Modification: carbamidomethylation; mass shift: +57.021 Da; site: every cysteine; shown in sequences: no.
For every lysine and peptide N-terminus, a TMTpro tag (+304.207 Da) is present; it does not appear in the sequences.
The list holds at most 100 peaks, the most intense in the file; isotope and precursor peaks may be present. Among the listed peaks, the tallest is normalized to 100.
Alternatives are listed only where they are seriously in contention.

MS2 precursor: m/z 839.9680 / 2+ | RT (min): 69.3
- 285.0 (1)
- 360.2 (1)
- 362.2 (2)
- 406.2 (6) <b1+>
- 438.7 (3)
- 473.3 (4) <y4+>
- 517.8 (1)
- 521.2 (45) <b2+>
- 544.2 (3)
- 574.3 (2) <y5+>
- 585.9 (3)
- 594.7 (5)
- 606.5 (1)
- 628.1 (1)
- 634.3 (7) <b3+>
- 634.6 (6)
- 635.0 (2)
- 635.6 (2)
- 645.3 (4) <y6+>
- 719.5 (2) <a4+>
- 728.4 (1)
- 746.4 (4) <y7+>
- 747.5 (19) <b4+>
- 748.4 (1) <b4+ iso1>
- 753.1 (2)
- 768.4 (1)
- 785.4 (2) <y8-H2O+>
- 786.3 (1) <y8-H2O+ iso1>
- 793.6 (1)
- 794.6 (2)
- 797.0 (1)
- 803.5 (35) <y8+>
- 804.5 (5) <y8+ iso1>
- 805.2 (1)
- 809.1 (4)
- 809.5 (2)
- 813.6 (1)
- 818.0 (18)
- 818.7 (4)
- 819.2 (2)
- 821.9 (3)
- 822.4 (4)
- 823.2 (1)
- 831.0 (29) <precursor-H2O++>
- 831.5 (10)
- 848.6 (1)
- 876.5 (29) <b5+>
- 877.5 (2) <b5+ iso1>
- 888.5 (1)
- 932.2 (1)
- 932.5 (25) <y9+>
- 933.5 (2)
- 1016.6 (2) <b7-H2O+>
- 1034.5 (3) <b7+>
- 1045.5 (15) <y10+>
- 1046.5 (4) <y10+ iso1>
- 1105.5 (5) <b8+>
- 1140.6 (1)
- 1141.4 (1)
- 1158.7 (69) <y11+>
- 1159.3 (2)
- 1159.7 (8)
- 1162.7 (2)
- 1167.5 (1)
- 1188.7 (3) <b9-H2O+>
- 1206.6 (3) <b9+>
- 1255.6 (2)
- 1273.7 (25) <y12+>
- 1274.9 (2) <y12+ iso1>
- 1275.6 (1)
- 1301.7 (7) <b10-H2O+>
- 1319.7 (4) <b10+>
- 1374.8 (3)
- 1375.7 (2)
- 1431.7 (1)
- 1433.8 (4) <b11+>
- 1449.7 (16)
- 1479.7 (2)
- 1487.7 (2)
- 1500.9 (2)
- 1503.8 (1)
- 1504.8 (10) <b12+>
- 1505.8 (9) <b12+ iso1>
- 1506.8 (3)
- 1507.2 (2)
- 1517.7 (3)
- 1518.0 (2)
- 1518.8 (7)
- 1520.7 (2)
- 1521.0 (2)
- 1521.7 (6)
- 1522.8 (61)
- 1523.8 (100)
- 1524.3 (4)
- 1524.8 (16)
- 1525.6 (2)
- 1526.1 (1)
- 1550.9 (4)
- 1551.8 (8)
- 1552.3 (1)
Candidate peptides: {"TDLLEGTATINAR": "99%"}
Modified residues: only the fixed ones
Theoretical neutral mass: 1677.9222 Da
Error: -0.5 ppm
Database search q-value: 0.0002
Protein: Aminopeptidase N (KY5_7107c, A0A291QL00)

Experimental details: The sample was obtained from Streptomyces formicae. Sample details: material: whole-cell biomass; medium: SFM agar; time: 5 days growth. Cleaved with trypsin. Fragmentation was carried out by CID, with Orbitrap Eclipse as the instrument. Expect fragment mass errors of up to 0.5 m/z.